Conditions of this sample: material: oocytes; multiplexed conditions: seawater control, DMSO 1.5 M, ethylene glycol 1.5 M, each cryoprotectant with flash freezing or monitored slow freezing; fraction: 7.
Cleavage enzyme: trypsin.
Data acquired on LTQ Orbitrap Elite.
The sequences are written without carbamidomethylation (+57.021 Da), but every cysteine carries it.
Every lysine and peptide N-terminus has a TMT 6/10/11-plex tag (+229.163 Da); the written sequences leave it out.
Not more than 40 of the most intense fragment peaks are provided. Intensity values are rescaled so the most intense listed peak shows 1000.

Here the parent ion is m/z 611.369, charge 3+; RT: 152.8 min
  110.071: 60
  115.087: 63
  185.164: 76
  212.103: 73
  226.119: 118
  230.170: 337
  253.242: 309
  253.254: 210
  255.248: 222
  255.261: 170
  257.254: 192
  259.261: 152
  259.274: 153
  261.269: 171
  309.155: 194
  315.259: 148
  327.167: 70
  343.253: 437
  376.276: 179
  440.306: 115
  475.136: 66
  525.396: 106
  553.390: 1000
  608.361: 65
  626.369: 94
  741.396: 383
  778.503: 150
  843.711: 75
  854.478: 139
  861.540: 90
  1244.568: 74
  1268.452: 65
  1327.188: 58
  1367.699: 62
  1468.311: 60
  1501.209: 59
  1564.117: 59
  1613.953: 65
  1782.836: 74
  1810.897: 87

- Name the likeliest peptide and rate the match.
  1. IPLPQTVIDSYK (very strong)

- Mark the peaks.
  376.276 (y1), 626.369 (y3), 741.396 (y4), 854.478 (y5), 343.253 (b1), 440.306 (b2), 553.390 (b3), 778.503 (b5), 608.361 (y3-H2O), 861.540 (b6-H2O), 315.259 (a1), 525.396 (a3), 226.119 (internal-PQ), 309.155 (internal-PQT-H2O), 327.167 (internal-PQT), 230.170 (tag ion)

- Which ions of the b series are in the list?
  b1, b2, b3 and b5.

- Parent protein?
  Mitochondrial import receptor subunit TOM70 (MGAL_10B059104, A0A8B6EBS0), residues 448 to 459.